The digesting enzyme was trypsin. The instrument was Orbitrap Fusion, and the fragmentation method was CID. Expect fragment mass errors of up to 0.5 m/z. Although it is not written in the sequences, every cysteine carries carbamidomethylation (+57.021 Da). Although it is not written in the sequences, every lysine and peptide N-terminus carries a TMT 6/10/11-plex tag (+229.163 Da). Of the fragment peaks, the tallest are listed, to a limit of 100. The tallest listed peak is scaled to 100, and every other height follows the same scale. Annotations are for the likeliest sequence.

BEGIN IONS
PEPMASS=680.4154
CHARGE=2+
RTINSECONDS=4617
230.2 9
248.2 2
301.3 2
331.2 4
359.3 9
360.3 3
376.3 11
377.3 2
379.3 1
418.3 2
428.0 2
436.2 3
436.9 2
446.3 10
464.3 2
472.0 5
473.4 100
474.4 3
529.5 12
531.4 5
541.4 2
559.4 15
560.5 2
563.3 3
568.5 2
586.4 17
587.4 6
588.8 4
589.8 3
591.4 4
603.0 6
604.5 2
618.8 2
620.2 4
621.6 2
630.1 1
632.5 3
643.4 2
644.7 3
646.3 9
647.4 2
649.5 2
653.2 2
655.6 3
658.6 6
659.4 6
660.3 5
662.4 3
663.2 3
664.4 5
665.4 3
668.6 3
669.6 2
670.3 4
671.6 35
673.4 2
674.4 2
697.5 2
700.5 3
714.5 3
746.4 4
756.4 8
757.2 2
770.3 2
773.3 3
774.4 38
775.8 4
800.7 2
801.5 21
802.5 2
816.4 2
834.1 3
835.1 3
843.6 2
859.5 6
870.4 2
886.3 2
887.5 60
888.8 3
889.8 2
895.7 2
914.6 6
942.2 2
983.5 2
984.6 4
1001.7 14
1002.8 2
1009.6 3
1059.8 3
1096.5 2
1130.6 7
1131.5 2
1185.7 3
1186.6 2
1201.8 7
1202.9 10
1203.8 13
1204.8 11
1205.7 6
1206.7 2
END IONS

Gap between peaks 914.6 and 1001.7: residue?
The spacing comes out at 87.1. That corresponds to serine (S), residue mass 87.0.

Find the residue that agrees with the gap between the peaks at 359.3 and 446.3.
The step is 87.0; serine (S) has residue mass 87.0 and matches it.

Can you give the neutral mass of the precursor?
1358.816 Da [(m/z − 1.00728) × 2].

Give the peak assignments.
mz,ion
331.2,a1
359.3,b1
360.3,b1 isotope
376.3,y1
377.3,y1 isotope
446.3,b2
473.4,y2
474.4,y2 isotope
531.4,a3
541.4,b3-H2O
559.4,b3
560.5,b3 isotope
568.5,y3-H2O
586.4,y3
587.4,y3 isotope
646.3,b4
647.4,b4 isotope
671.6,prec-H2O++
697.5,y4-NH3
714.5,y4
746.4,a5
756.4,b5-H2O
757.2,b5-H2O isotope
774.4,b5
801.5,y5
802.5,y5 isotope
859.5,a6
887.5,b6
914.6,y6
984.6,b7
1001.7,y7
1002.8,y7 isotope

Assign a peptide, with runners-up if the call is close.
ESISQIPK (confidence 99%)

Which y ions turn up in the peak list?
y1, y2, y3, y4, y5, y6 and y7.